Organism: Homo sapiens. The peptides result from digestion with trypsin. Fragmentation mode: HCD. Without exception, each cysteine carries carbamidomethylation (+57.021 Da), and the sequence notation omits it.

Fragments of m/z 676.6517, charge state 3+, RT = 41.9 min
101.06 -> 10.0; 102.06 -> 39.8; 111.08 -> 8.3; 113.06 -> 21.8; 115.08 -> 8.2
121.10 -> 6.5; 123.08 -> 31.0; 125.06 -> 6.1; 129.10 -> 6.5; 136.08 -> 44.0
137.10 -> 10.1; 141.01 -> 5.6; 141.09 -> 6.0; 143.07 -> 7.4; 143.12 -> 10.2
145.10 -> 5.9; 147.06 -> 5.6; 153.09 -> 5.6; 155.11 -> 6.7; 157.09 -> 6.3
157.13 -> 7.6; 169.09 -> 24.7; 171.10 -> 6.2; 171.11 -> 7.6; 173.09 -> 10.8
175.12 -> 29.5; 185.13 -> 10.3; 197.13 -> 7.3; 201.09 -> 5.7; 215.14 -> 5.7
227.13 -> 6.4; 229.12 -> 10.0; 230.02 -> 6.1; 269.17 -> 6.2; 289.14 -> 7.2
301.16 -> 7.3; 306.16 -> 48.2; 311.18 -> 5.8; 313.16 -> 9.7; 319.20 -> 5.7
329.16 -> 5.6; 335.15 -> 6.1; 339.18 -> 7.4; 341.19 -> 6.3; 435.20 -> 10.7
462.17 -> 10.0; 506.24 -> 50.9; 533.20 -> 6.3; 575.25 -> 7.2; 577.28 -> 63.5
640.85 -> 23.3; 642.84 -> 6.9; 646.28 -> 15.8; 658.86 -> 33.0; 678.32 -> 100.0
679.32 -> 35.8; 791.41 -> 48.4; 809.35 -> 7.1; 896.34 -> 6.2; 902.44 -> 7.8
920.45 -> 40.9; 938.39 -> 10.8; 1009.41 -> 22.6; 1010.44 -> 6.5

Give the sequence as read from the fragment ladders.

Precursor neutral mass is 2026.933 Da (m/z 676.6517, charge state 3+).

y ions: C-terminus first, starting mass water plus a proton (19.018):
y1 175.12: +156.10 = R
y2 306.16: +131.04 = M
y3 435.20: +129.04 = E
y4 506.24: +71.04 = A
y5 577.28: +71.04 = A
y6 678.32: +101.04 = T
y7 791.41: +113.09 = L/I
y8 920.45: +129.04 = E
From the final y ion to the whole peptide (MH+): 1107.49 = a gap (residues unknown)

b ions, from the N-terminus, starting at a proton (1.007):
b(n) 575.25: +574.24 = a gap (residues unknown)
b(n) 646.28: +71.03 = A
b(n) 809.35: +163.07 = Y
b(n) 938.39: +129.04 = E
b(n) 1009.41: +71.02 = A

The complement of y 920.45 lies 99.09 from b 1009.41: V

Putting the steps together: <574.24>AYEAVELTAAEMR. This is not a full sequence. Leu and Ile weigh the same, so both are written L.

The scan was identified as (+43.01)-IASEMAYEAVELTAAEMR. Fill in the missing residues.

574.24 Da is (+43.01)-IASEM, whose residues add up to 574.242.
The peptide's calculated mass is 2026.934 Da.

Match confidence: very strong
Annotation: imm. E 102.06, a1 129.10, imm. Y 136.08, AV-28 internal 143.12, TA-28 internal 145.10, AV internal 171.11, TA internal 173.09, y1 175.12, LT-18 internal 197.13, EA internal 201.09, LT internal 215.14, VE internal 229.12, y5^2+ 289.14, y2 306.16, y3 435.20, y4 506.24, b5 575.25, y5 577.28, b6 646.28, y6 678.32, y7 791.41, b7 809.35, y8-18 902.44, y8 920.45, b8 938.39, b9 1009.41